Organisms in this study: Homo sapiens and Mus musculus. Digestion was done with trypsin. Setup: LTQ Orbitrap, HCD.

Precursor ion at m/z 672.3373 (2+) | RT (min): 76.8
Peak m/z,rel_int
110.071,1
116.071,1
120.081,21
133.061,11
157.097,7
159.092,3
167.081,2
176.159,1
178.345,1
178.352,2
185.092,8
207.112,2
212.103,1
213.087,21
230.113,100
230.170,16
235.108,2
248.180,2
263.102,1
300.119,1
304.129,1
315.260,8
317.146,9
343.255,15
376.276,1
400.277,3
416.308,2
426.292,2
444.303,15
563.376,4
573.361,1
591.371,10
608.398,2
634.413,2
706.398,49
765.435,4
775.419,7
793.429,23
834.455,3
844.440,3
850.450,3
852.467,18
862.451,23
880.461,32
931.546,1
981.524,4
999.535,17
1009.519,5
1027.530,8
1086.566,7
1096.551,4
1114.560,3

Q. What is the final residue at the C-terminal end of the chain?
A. N = asparagine.

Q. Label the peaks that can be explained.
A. 133.061 y1 +N, 230.113 y2 +P, 317.146 y3 +S, 343.255 b1 +[+229.1629]-L, 444.303 b2 +T, 591.371 b3 +F, 706.398 b4 +D, 793.429 b5 +S, 880.461 b6 +S, 1027.530 b7 +F, 1114.560 b8 +S, 212.103 y2-18, 213.087 y2-17, 300.119 y3-17, 426.292 b2-18, 573.361 b3-18, 775.419 b5-18, 862.451 b6-18, 1009.519 b7-18, 1096.551 b8-18, 315.260 a1, 416.308 a2, 563.376 a3, 765.435 a5, 852.467 a6, 999.535 a7, 1086.566 a8, 157.097 int SP-28, 167.081 int SP-18, 185.092 int SP, 207.112 int SF-28, 235.108 int SF, 263.102 int FD, 120.081 immonium F, 230.170 whole tag

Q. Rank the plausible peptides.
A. [+229.1629]-LTFDSSFSPN, 99%

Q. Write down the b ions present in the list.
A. b1, b2, b3, b4, b5, b6, b7 and b8.

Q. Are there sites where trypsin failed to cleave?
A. There are none.

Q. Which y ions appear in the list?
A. y1, y2 and y3.

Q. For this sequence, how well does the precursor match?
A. Calculated m/z 672.3377 implies an error of -0.5 ppm.